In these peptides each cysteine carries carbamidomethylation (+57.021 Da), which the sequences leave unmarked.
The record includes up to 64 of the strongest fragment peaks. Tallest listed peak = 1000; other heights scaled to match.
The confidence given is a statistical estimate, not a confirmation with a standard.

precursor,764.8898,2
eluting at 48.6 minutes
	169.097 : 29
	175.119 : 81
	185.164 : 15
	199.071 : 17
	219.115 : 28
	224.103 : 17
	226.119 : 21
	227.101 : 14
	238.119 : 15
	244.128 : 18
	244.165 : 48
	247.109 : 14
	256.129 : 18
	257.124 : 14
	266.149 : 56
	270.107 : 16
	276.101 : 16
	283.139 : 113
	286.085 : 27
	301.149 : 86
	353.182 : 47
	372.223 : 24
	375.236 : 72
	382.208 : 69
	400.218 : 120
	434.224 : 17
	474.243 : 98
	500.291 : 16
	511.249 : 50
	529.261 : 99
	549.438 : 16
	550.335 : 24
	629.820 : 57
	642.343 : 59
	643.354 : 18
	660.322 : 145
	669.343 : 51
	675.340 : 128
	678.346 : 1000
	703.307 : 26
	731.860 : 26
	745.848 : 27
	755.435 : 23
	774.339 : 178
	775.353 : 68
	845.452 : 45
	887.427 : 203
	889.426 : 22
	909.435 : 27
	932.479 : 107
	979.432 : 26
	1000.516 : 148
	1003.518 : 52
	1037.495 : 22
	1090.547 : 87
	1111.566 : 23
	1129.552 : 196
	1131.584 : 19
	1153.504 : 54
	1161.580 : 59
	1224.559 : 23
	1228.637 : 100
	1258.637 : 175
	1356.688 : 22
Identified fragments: 175.119 (y1); 474.243 (y4); 703.307 (y6); 774.339 (y7); 887.427 (y8); 1000.516 (y9); 1129.552 (y10); 1228.637 (y11); 301.149 (b3); 400.218 (b4); 529.261 (b5); 642.343 (b6); 755.435 (b7); 283.139 (b3-H2O); 382.208 (b4-H2O); 511.249 (b5-H2O); 372.223 (a4)
Candidate: N[Deamidated]GKVEIIANDQGNR (0.98)
Modifications: deamidation on N1 | Monoisotopic mass: 1527.7641 Da | Share of listed intensity explained: 37% | Cleavages seen: 8 of 13 | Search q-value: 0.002 | Precursor neutral mass: 1527.765 Da

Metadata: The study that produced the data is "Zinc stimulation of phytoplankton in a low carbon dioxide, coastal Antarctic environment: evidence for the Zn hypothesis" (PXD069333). Experimental condition: organism: marine phytoplankton community (marine metagenome); material: seawater particulate biomass on GFF filter; setting: coastal Antarctic surface ocean, shipboard incubation. The protease used was trypsin. The instrument in this experiment was Orbitrap Fusion.